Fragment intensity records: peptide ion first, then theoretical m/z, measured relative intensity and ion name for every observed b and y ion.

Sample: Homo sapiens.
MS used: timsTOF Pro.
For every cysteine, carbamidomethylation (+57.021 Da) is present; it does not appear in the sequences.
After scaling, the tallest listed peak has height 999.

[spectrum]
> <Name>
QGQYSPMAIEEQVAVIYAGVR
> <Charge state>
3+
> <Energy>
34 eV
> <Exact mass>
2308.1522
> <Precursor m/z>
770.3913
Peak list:
314.1459|358[b3] 331.2088|208[y3] 402.2459|416[y4] 477.2092|222[b4] 538.3166|307[y10++]
564.2413|644[b5] 565.3093|999[y5] 678.3933|368[y6] 777.4617|443[y7] 792.3345|402[b7]
848.4988|648[y8] 863.3716|320[b8] 873.4664|327[y16++] 947.5673|249[y9] 976.4557|256[b9]
1075.6259|334[y10] 1105.4983|242[b10] 1204.6685|150[y11] 1234.5409|153[b11] 1333.7111|184[y12]
1362.5995|41[b12]

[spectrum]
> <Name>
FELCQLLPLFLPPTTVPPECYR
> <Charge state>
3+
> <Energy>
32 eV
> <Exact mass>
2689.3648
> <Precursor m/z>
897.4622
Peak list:
460.7184|641[y7++] 658.8188|999[y11++] 791.3756|816[b6] 821.3610|262[y6] 893.9634|170[y15++]
904.4597|222[b7] 920.4294|39[y7] 1316.6304|148[y11]

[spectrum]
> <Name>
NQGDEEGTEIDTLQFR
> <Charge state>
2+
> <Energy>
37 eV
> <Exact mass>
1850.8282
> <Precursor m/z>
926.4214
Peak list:
243.1088|283[b2] 322.1874|361[y2] 415.1572|705[b4] 450.2459|721[y3] 544.1998|621[b5]
563.3300|544[y4] 664.3777|311[y5] 673.2424|999[b6] 730.2639|488[b7] 779.4046|777[y6]
831.3115|411[b8] 892.4887|355[y7] 960.3541|450[b9] 1021.5313|144[y8] 1073.4382|339[b10]
1122.5790|278[y9] 1179.6005|117[y10] 1188.4651|233[b11] 1308.6431|205[y11] 1437.6857|194[y12]
1609.7340|300[y14]

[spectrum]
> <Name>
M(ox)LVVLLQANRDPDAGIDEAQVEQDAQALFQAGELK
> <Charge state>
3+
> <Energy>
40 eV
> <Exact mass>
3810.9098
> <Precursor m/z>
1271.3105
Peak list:
260.1969|293[y2] 261.1267|399[b2] 360.1952|697[b3] 389.2395|471[y3] 446.2609|918[y4]
459.2636|303[b4] 517.2980|547[y5] 572.3477|355[b5] 577.8394|643[b10++] 645.3566|975[y6]
685.4317|471[b6] 709.8674|754[y13++] 774.3887|451[y14++] 792.4250|970[y7] 805.4219|360[b15++]
813.4903|226[b7] 823.9229|490[y15++] 861.9640|668[b16++] 884.5274|322[b8] 887.9521|999[y16++]
905.5091|619[y8] 919.4775|413[b17++] 976.5462|759[y9] 983.9988|432[b18++] 987.9920|192[y18++]
998.5703|327[b9] 1019.5173|596[b19++] 1045.5055|312[y19++] 1083.5466|706[b20++] 1104.6047|269[y10]
1130.5582|476[y21++] 1133.0808|442[b21++] 1154.6714|384[b10] 1166.0768|394[y22++] 1175.6418|322[y11]
1197.6022|274[b22++] 1261.6313|543[b23++] 1269.6984|48[b11] 1272.1167|274[y24++] 1290.6688|43[y12]
1319.1449|533[b24++] 1354.6635|466[b25++] 1418.6927|250[b26++] 1418.7274|48[y13] 1454.2113|149[b27++]
1464.7021|341[y27++] 1500.2207|221[y28++] 1510.7533|307[b28++] 1547.7700|312[y14] 1564.2500|355[y29++]
1584.2875|375[b29++] 1646.8384|197[y15] 1648.3168|168[b30++] 1683.8353|312[b31++]

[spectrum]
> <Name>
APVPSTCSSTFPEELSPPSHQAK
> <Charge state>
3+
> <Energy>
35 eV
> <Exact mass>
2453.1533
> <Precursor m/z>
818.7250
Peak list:
268.1656|59[b3] 382.7061|969[y7++] 426.2221|597[y8++] 483.2674|561[y4] 547.2855|355[y10++]
570.2994|715[y5] 660.3331|839[y12++] 667.3522|278[y6] 713.3287|887[b7] 764.4050|999[y7]
800.3607|402[b8] 851.4370|839[y8] 871.4232|431[y16++] 964.5211|225[y9] 988.4404|396[b10]
1093.5636|301[y10] 1094.0048|609[y20++] 1135.5088|431[b11] 1222.6062|426[y11] 1319.6591|207[y12]
1490.6467|248[b14]

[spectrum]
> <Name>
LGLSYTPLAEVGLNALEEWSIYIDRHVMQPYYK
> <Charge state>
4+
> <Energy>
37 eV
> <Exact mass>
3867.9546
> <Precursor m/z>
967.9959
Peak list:
534.2922|585[b5] 570.2922|360[y4] 635.3399|914[b6] 698.3508|250[y5] 916.5139|231[b9]
999.9984|999[y15++] 1045.5564|274[b10] 1363.1758|463[y22++]

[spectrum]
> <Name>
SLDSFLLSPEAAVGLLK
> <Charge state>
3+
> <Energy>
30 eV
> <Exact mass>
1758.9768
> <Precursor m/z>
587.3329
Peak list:
430.3024|937[y4] 529.3708|86[y5] 550.2507|905[b5] 600.4079|671[y6] 663.3348|375[b6]
671.4451|999[y7] 863.4509|437[b8] 984.5724|367[y10]

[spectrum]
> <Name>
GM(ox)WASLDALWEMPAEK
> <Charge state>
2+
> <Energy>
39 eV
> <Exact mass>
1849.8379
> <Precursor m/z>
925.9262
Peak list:
391.1435|529[b3] 444.2453|327[y4] 462.1806|999[b4] 549.2126|705[b5] 575.2858|411[y5]
704.3284|311[y6] 777.3236|420[b7] 961.4448|437[b9] 1003.4918|554[y8] 1407.6072|277[b12]

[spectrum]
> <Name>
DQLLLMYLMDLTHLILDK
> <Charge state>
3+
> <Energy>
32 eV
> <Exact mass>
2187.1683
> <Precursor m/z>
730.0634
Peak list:
244.0928|774[b2] 357.1768|774[b3] 375.2238|999[y3] 470.2609|522[b4] 916.5067|445[y15++]
1198.6500|638[y10]

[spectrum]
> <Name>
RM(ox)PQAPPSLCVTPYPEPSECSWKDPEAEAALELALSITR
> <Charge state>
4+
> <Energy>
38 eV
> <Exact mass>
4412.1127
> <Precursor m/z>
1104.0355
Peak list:
389.2507|550[y3] 476.2827|688[y4] 497.7606|443[b9++] 529.2551|413[b4] 577.7759|999[b10++]
589.3668|688[y5] 600.2922|455[b5] 627.3101|640[b11++] 677.8339|832[b12++] 697.3450|550[b6]
807.8920|550[b14++] 856.4184|526[b15++] 902.5306|407[y8] 1201.0347|580[b21++] 1238.6049|287[y22++]
1351.6526|502[y24++] 1530.2369|359[y27++]

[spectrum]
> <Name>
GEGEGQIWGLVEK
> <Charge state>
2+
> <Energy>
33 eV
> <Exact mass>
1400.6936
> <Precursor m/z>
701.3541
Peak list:
276.1554|539[y2] 373.1354|590[b4] 375.2238|488[y3] 430.1569|216[b5] 488.3079|358[y4]
545.3293|405[y5] 558.2155|468[b6] 671.2995|145[b7] 731.4086|999[y6] 844.4927|503[y7]
857.3788|633[b8] 914.4003|216[b9] 972.5513|169[y8] 1027.4844|366[b10] 1029.5728|460[y9]
1126.5527|315[b11] 1255.5953|216[b12]